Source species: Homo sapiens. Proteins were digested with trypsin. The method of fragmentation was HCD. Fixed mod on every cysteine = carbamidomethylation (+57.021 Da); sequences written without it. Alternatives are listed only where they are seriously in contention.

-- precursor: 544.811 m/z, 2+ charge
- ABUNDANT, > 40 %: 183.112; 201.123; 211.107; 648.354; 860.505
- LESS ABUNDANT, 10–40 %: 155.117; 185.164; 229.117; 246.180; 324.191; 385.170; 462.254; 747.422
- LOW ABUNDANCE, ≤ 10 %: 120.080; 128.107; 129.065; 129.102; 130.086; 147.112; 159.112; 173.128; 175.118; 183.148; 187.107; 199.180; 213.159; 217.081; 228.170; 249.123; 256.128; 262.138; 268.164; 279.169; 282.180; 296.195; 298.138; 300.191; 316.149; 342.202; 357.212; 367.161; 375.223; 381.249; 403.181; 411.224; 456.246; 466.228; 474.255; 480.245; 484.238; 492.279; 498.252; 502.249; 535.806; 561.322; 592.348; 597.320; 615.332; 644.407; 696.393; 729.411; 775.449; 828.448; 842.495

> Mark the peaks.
[(147.11, "y1"), (246.18, "y2"), (375.22, "y3"), (462.25, "y4"), (561.32, "y5"), (648.35, "y6"), (747.42, "y7"), (860.51, "y8"), (229.12, "b2"), (342.20, "b3"), (129.10, "y1-H2O"), (130.09, "y1-NH3"), (228.17, "y2-H2O"), (357.21, "y3-H2O"), (729.41, "y7-H2O"), (842.50, "y8-H2O"), (211.11, "b2-H2O"), (324.19, "b3-H2O"), (696.39, "b7-H2O"), (201.12, "a2"), (535.81, "precursor-H2O++"), (159.11, "internal VS-CO"), (185.16, "internal VL-CO"), (187.11, "internal VS"), (213.16, "internal VL"), (217.08, "internal SE"), (282.18, "internal LVS-H2O"), (298.14, "internal VSE-H2O"), (300.19, "internal LVS"), (316.15, "internal VSE"), (403.18, "internal SVSE")]

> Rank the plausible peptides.
* [+42.0106]-SVLVSVSEVK, probability 0.99

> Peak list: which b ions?
b2 and b3.

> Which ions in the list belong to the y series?
y1, y2, y3, y4, y5, y6, y7 and y8.

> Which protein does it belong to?
Tripartite motif-containing protein 16 (TRIM16, O95361), residues 203 to 212.

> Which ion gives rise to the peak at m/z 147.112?
The peak at m/z 147.112 comes from y1, that is, the last residue (K), charge 1+.